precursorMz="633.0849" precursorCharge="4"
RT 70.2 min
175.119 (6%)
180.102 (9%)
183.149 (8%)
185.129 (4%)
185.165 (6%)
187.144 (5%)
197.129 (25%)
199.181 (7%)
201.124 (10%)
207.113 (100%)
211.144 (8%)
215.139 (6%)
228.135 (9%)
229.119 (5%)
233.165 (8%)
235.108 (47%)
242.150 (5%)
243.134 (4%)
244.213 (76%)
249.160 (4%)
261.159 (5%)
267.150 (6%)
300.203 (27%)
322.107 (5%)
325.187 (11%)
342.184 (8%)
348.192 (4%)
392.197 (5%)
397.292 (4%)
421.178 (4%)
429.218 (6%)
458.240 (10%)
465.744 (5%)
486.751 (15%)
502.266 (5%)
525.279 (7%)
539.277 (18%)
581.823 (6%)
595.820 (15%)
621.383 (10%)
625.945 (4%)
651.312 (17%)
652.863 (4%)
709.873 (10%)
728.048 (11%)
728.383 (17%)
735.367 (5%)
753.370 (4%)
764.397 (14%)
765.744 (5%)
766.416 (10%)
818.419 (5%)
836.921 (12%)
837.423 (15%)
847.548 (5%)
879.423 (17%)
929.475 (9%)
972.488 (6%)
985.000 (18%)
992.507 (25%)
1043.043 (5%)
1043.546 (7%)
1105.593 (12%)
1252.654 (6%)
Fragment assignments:
y6: 651.312
y7 +I: 764.397
y8 +D: 879.423
y9 +I: 992.507
y10 +I: 1105.593
y11 +F: 1252.654
y15^2: 836.921
y17^2 +GK: 929.475
y19^2 +VQ: 1043.043
y20^3 +P: 728.048
y21^3 +I: 765.744
b2 +SF: 235.108
b3 +I: 348.192
y18-17^2: 985.000
a2: 207.113
int(IP-28): 183.149
int(PV): 197.129
int(SI): 201.124
int(IP): 211.144
int(VQ): 228.135
int(ID): 229.119
int(FI-28): 233.165
int(FI): 261.159
int(PVQ): 325.187
y20^3 13C: 728.383
y15^2 13C: 837.423
y19^2 13C: 1043.546
ID: SFIPVQGKPGEHFIIDIGSC[Carbamidomethyl]SIK (almost certain, 99%)
Modifications: carbamidomethylation on C20
Molecular formula: C115H181N29O33S
Precursor mass error: +0.3 ppm
Bonds covered: 11 of 22
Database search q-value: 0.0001
Source protein: Actin, putative (EHI_008780, C4M0P2)
Position in protein: 412-434
Protein's organism: Entamoeba histolytica
Order taken from the database: S1-F2, V5-Q6, G7-K8, P9-H12, G18-K23

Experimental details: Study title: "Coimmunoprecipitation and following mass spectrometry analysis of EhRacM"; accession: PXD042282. The sample material stems from Entamoeba histolytica HM-1:IMSS. Sample conditions: strain: HM-1:IMSS; material: trophozoites; genotype: empty vector (pEhEx-HA mock); treatment: DSP crosslinking; medium: BIS medium; extract: anti-HA co-immunoprecipitation eluate. The peptides result from digestion with trypsin. Instrument used: Orbitrap Fusion Lumos.